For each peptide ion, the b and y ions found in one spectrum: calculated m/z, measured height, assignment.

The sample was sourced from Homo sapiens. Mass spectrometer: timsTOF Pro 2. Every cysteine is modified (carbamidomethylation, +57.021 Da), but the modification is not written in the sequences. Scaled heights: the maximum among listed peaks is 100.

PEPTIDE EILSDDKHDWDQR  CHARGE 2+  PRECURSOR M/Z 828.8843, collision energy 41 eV
303.178 44 y2
604.284 48 y4
719.311 44 y5
801.399 67 b7
856.370 90 y6
984.465 100 y7
1053.485 55 b9
1099.492 67 y8
1214.518 25 y9
1301.551 93 y10

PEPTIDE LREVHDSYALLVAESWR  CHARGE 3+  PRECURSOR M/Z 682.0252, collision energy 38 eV
318.185 46 b5++
361.198 39 y2
375.698 41 b6++
399.235 43 b3
419.214 100 b7++
498.303 40 b4
500.746 51 b8++
536.265 58 b9++
577.273 63 y4
592.807 45 b10++
635.362 44 b5
648.310 33 y5
649.349 23 b11++
698.883 44 b12++
747.378 42 y6
773.886 45 y13++
823.420 26 y14++
837.421 30 b7
860.462 61 y7
935.478 32 b16++
973.547 22 y8
1000.485 39 b8
1044.584 19 y9
1071.522 24 b9
1184.606 9 b10
1207.647 38 y10
1297.690 5 b11
1396.758 19 b12

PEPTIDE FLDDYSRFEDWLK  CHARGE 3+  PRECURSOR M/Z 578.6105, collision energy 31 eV
446.276 31 y3
540.777 31 y8++
622.309 42 y9++
654.277 62 b5
679.822 39 y10++
737.336 100 y11++
737.817 13 b11++
793.878 40 y12++
794.359 58 b12++
837.414 42 y6
1474.627 19 b11

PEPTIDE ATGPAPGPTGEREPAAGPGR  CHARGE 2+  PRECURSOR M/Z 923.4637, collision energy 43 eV
327.166 100 b4
457.252 33 y5
625.342 52 y7
936.442 10 b11
1221.586 61 b13
1389.676 45 b15
1460.713 43 b16

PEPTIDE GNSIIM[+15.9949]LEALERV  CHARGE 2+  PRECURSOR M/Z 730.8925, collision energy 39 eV
259.104 47 b3
403.230 25 y3
485.272 51 b5
516.314 44 y4
587.351 38 y5
716.394 73 y6
829.478 36 y7
976.513 100 y8
1089.597 36 y9

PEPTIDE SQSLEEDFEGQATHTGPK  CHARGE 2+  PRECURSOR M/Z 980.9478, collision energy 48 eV
303.130 36 b3
402.235 41 y4
416.214 40 b4
539.294 76 y5
545.257 41 b5
640.341 36 y6
674.299 68 b6
711.378 76 y7
789.326 53 b7
839.437 43 y8
896.458 100 y9
936.395 7 b8
1025.501 25 y10
1065.437 32 b9
1122.459 28 b10
1172.569 27 y11
1287.596 30 y12
1416.639 28 y13
1545.682 8 y14
1559.661 23 b14
1658.766 42 y15
1660.708 16 b15

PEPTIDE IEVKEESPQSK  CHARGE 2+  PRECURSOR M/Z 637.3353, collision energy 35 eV
459.256 44 y4
546.288 34 y5
675.331 32 y6
728.383 28 b6
804.373 70 y7
815.415 56 b7
932.468 100 y8
1031.537 46 y9
1160.579 41 y10

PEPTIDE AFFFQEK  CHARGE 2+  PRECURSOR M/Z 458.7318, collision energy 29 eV
276.155 78 y2
404.214 91 y3
551.282 64 y4
698.351 76 y5
845.419 100 y6